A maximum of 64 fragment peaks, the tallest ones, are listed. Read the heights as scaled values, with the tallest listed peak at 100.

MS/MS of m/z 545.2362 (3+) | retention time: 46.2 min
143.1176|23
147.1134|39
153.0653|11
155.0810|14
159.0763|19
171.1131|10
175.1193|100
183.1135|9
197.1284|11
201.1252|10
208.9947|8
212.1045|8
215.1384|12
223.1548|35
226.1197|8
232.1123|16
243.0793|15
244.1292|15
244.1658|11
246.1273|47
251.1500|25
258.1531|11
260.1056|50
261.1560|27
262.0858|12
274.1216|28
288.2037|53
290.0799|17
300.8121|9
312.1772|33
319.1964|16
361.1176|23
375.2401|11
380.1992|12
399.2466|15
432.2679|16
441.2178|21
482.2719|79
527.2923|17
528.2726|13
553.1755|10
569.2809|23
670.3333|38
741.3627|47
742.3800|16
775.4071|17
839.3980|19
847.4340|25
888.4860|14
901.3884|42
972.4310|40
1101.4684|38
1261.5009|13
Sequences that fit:
#1 VC(+57.02)LC(+57.02)EAC(+57.02)ATQEHR: very high
Modifications: carbamidomethylation on C2, carbamidomethylation on C4 and carbamidomethylation on C7
Calculated mass: 1632.6807 Da
Matched intensity: 39%
Bonds covered: 11 of 12
Protein match: E3 ubiquitin-protein ligase TRIM47 (Trim47, A6HKU0)
Protein positions: 202-214
Observed mass: 1632.687 Da
Fragment assignments: y1 at 175.1193 | b2 at 260.1056 | y6 at 741.3627 | y7 at 901.3884 | y8 at 972.4310 | y5 at 670.3333 | y9 at 1101.4684 | y2 at 312.1772 | internal-C(+57.02)EA at 361.1176 | y4 at 569.2809 | y3 at 441.2178 | a2 at 232.1123 | y10 at 1261.5009 | y3-18^2+ at 212.1045

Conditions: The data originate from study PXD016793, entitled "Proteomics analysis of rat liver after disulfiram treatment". The sample was prepared from Rattus norvegicus. Sample conditions: strain: Sprague-Dawley; material: liver; treatment: disulfiram; dose: 100 mg/kg body weight; medium: standard diet; time: 12 weeks. Digestion protease: trypsin. Instrument = Q Exactive; fragmentation = HCD.